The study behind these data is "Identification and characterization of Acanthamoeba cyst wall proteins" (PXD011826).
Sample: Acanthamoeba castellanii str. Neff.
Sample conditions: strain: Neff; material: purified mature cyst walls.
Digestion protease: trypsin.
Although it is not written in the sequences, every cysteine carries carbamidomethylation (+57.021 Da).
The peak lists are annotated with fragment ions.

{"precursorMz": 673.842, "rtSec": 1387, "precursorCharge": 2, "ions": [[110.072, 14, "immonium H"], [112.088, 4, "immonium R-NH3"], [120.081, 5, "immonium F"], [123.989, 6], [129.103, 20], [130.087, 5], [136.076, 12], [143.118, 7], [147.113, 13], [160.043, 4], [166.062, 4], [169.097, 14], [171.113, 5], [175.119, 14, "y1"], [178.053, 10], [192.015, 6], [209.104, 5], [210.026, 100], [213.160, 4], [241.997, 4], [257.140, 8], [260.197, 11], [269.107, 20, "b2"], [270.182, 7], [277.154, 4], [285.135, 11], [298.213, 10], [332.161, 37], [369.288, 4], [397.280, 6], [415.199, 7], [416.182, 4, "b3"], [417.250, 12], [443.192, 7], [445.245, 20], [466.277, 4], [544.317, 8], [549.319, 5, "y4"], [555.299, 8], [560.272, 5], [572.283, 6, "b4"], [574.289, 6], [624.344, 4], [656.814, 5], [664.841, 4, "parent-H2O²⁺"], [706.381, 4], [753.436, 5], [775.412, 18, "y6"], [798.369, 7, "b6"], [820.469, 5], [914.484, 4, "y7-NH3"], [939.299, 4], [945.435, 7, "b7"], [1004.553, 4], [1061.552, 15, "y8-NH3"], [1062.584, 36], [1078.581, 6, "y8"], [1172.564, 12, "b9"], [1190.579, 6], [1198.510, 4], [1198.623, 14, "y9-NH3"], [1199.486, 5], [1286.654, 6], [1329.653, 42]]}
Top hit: MHFRPEFLNR 0.99
Monoisotopic mass: 1345.6714 Da
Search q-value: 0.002
Protein match: ATPase family associated with various cellular activities (AAA) domain containing protein (ACA1_140060, L8GGQ0)
Protein's organism: Acanthamoeba castellanii
Neutral mass: 1345.669 Da